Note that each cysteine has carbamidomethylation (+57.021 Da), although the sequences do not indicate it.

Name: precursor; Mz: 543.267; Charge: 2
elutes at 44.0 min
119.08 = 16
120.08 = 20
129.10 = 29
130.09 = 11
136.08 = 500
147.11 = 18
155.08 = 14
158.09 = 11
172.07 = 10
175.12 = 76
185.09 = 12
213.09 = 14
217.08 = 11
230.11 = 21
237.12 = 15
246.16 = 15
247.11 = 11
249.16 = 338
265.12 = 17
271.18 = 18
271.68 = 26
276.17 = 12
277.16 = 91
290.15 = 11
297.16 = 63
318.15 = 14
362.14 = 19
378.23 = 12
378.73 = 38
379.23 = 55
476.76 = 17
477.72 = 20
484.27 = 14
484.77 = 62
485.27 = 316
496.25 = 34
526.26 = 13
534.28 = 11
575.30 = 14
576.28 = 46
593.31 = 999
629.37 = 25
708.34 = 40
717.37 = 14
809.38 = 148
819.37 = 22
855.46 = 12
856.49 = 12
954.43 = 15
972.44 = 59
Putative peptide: LYTDPGYTR [0.99]
Monoisotopic mass: 1084.5189 Da
Cleavages seen: 7 of 8
Protein: Choline/carnitine acyltransferase domain-containing protein (A0A8R2ASD8)
Position in protein: 622-630
Neutral mass: 1084.519 Da
Order taken from the database: G6-Y7
Interpreted peaks:
  593.31 y5
  136.08 imm(Y)
  249.16 a2
  809.38 y7
  277.16 b2
  175.12 y1
  297.16 y5(2+)
  972.44 y8
  576.28 y5-NH3
  708.34 y6
  496.25 y4
  477.72 y8-H2O(2+)
  265.12 internal YT
  237.12 internal YT-CO
  954.43 y8-H2O
  575.30 y5-H2O
  213.09 internal DP
  155.08 internal PG
  318.15 internal PGY
  185.09 internal DP-CO
  276.17 y2
  158.09 y1-NH3
  217.08 internal TD
  247.11 internal YT-H2O

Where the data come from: In terms of species, the sample is from Bombyx mori. Experimental condition: material: whole animal; time: pupa, day 3 post-pupation; stage: pupa. The digestion used trypsin. Mass spectrometer Orbitrap Exploris 480, fragmentation HCD.